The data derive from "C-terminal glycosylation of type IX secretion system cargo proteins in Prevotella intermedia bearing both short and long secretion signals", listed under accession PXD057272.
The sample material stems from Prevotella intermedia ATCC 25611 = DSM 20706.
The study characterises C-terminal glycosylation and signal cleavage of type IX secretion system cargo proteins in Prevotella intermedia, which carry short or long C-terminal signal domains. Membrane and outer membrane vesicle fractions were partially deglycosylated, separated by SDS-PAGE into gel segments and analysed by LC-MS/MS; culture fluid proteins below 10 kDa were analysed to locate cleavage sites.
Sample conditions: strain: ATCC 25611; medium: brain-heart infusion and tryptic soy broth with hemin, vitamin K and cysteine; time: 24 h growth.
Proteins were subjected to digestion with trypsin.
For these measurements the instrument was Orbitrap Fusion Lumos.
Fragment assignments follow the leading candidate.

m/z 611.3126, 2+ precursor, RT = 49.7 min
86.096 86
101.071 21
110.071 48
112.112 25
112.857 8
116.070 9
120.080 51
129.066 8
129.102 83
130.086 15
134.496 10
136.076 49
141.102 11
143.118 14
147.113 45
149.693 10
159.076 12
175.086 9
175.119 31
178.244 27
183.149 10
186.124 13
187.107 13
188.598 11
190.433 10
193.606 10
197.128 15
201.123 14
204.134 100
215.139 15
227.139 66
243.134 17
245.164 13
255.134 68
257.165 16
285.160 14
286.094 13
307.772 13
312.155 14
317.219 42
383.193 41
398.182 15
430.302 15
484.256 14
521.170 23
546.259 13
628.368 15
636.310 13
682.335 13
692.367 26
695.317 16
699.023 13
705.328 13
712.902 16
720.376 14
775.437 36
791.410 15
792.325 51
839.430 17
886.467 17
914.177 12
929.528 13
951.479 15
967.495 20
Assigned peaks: 147.11 y1, 204.13 y2, 317.22 y3, 430.30 y4, 692.37 y6, 839.43 y7, 967.50 y8, 484.26 y8 2+, 255.13 b2, 383.19 b3, 792.33 b6, 129.10 y1-H2O, 130.09 y1-NH3, 186.12 y2-H2O, 187.11 y2-NH3, 628.37 y6-CH4SO, 775.44 y7-CH4SO, 112.11 a1, 227.14 a2, 86.10 immonium L/I, 101.07 immonium Q, 120.08 immonium F
What it could be:
1) (+26)-LDQFM(ox)DLIGK (prob. 90%)
Monoisotopic mass: 1220.6111 Da; Matched intensity: 57%; Backbone bonds with an ion: 7 of 9; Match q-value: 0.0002; Order not shown by the fragments: L1-D2, M5-D6